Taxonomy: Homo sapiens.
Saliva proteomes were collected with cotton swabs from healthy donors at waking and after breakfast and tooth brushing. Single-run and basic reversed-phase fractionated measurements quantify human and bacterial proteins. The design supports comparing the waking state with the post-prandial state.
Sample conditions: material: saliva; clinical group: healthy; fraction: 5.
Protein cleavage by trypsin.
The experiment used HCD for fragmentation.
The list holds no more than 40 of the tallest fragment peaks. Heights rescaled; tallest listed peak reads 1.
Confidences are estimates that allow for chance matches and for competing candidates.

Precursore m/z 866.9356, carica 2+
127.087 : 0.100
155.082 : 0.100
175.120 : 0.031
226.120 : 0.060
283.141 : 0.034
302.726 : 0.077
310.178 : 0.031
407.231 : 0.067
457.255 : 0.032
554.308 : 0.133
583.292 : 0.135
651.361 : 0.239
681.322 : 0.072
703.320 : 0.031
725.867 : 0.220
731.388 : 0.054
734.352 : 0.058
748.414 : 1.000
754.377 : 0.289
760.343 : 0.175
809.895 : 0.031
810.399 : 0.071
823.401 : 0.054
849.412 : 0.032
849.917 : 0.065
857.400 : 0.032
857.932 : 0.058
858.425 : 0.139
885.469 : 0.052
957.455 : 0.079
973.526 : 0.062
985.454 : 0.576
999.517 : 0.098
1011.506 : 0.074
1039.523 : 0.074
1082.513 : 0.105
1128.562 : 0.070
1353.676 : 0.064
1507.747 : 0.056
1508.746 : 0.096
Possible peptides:
#1 PQGPPQQ(+0.98)GGHPPPPQGR [very likely]
Modified residues: deamidation on Q7
Monoisotopic mass: 1731.8441 Da
Error: +7.2 ppm
Share of listed intensity explained: 78%
Backbone bonds with an ion: 11 of 16
Source protein: Salivary acidic proline-rich phosphoprotein 1/2 (PRH1, P02810)
Location: 91-107
Organism: Homo sapiens
Neutral mass: 1731.857 Da
Order not fixed by the main ion series: P1-Q2, P5-Q6, P14-G16
Peak assignments: 127.087: int(GP-CO) | 155.082: int(GP) | 175.120: y1 | 226.120: b2 | 283.141: b3 | 457.255: y4 | 554.308: y5 | 651.361: y6 | 725.867: y14 2+ | 731.388: y7-NH3 | 734.352: b7 | 748.414: y7 | 754.377: y15 2+ | 809.895: y16-NH3 2+ | 857.932: prec-H2O 2+ | 858.425: prec-NH3 2+ | 885.469: y8 | 957.455: a10 | 985.454: b10 | 999.517: y10 | 1082.513: b11 | 1128.562: y11 | 1353.676: y13 | 1507.747: y15 | 1508.746: y15 13C